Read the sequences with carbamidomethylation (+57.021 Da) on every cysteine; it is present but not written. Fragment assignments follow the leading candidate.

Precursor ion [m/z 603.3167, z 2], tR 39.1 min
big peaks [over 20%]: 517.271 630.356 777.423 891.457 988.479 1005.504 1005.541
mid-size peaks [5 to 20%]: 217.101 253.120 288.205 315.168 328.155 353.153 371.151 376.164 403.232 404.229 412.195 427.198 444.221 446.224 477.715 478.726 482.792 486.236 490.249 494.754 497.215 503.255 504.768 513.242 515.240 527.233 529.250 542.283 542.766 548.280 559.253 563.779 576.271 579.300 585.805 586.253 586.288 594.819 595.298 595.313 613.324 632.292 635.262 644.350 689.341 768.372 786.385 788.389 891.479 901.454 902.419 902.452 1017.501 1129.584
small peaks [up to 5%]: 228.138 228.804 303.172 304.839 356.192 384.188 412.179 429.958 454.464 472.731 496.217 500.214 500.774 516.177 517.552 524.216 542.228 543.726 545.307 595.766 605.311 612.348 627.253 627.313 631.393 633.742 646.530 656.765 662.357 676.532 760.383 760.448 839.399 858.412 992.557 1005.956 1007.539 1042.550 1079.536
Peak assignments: 288.205 -> y2 | 315.168 -> b3 | 403.232 -> y3 | 412.179 -> b4-NH3 | 494.754 -> y8-NH3^2+ | 503.255 -> y8^2+ | 517.271 -> y4 | 548.280 -> a5 | 559.253 -> b5-NH3 | 576.271 -> b5 | 612.348 -> y5-H2O | 613.324 -> y5-NH3 | 630.356 -> y5 | 777.423 -> y6 | 786.385 -> b7-NH3 | 891.479 -> y7 | 988.479 -> y8-NH3 | 1005.504 -> y8
Best candidate: SLNNFINDLR (firm, 99%)
Modified residues: none
Chemical formula: C52H84N16O17
Calculated mass: 1204.6200 Da
Share of listed intensity explained: 46%
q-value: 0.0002
Organism: Caulobacter vibrioides
Residues the ladder does not order: S1-L2, L9-R10

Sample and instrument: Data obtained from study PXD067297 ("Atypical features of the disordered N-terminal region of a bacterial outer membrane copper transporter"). Biological source: Caulobacter vibrioides NA1000. Enzymatic digestion was performed using trypsin. Data acquired on timsTOF Pro.